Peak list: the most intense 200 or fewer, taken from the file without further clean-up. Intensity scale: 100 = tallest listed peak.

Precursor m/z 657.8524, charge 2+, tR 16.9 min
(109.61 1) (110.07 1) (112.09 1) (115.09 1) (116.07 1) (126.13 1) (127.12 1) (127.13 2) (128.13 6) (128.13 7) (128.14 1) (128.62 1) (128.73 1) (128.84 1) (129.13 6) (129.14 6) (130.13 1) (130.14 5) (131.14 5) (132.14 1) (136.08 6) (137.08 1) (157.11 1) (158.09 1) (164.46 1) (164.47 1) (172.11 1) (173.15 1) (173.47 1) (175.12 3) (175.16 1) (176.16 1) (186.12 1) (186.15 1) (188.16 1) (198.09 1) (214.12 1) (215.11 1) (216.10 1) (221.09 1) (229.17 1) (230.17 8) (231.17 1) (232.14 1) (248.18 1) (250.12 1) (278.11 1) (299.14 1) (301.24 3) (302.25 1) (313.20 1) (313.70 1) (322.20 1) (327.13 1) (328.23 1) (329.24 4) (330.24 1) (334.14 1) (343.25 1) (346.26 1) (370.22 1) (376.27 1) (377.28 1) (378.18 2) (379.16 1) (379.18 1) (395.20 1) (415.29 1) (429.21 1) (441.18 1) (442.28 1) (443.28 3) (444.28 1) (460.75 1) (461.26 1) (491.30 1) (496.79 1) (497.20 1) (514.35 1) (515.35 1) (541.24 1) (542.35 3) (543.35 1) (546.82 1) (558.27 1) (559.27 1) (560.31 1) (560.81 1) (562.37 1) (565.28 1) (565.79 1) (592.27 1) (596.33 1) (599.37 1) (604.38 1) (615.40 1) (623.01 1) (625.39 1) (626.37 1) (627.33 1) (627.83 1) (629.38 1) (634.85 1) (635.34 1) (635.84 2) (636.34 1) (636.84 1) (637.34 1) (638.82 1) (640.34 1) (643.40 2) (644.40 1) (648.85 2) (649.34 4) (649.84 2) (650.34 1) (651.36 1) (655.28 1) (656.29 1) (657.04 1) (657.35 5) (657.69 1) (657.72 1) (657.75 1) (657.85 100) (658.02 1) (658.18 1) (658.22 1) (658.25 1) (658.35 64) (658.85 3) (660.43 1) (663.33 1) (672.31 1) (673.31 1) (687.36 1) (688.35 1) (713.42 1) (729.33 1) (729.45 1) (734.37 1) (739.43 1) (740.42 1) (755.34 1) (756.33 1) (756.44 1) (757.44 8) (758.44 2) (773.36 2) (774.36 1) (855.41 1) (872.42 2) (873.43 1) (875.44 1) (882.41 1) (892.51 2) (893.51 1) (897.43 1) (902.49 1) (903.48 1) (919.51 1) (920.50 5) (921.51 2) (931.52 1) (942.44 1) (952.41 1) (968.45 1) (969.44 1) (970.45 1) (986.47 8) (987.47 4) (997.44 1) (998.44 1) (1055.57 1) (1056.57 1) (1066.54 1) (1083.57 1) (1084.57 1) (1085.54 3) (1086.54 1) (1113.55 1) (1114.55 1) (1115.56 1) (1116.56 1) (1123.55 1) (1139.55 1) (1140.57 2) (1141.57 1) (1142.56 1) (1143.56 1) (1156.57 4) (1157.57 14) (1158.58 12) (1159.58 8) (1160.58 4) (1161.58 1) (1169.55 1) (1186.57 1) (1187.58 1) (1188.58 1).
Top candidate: (+229.16)-VNVTNYYGR
Reliability: secure
Calculated monoisotopic mass: 1313.6931 Da; Bonds covered: 8 of 8; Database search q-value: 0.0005; Source protein: Glucanase (CTHT_0045780, G0S9G3); Location: 260-268
Identified fragments:
immonium R-NH3 112.09
reporter 126.13
reporter 127.12
reporter 127.13
reporter 128.13
reporter 128.13
reporter 128.14
reporter 129.13
reporter 129.14
reporter 130.13
reporter 130.14
reporter 131.14
reporter 13C 132.14
immonium Y 136.08
immonium Y 13C 137.08
y1-H2O 157.11
y1-NH3 158.09
y1 175.12
int(NV-CO) 186.12
int(TN-H2O) 198.09
int(NV) 214.12
y2-NH3 215.11
int(TN) 216.10
int(YG) 221.09
cleaved tag 230.17
cleaved tag 13C 231.17
y2 232.14
int(NY-CO) 250.12
int(NY) 278.11
int(YY-CO) 299.14
a1 301.24
a1 13C 302.25
int(YY) 327.13
b1 329.24
b1 13C 330.24
y3-NH3 378.18
y3-NH3 13C 379.18
y3 395.20
a2 415.29
int(NVTN) 429.21
int(NYY) 441.18
b2 443.28
b2 13C 444.28
a3 514.35
a3 13C 515.35
y4-NH3 541.24
b3 542.35
b3 13C 543.35
y4 558.27
y4 13C 559.27
a4 615.40
b4-H2O 625.39
b4-NH3 626.37
b4 643.40
b4 13C 644.40
precursor-H2O++ 648.85
precursor-NH3++ 649.34
precursor-NH3++ 13C 649.84
precursor-NH3++ 13C2 650.34
y5-NH3 655.28
y5-NH3 13C 656.29
precursor++ 657.85
y5 672.31
y5 13C 673.31
a5 729.45
b5-H2O 739.43
y6-NH3 756.33
b5 757.44
b5 13C 758.44
y6 773.36
y6 13C 774.36
y7-NH3 855.41
y7 872.42
y7 13C 873.43
a6 892.51
a6 13C 893.51
b6-H2O 902.49
b6-NH3 903.48
b6 920.50
b6 13C 921.51
y8-H2O 968.45
y8-NH3 969.44
y8-NH3 13C 970.45
y8 986.47
y8 13C 987.47
a7 1055.57
a7 13C 1056.57
b7-NH3 1066.54
b7 1083.57
b7 13C 1084.57
b8-NH3 1123.55

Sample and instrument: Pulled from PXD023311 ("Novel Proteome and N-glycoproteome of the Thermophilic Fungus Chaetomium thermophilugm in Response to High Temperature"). The sample comes from Thermochaetoides thermophila. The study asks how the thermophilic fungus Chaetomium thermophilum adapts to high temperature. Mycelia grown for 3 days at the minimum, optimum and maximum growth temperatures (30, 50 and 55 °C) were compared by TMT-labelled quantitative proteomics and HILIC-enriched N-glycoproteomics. Protease used: trypsin. How were the spectra acquired? On Q Exactive Plus, using HCD.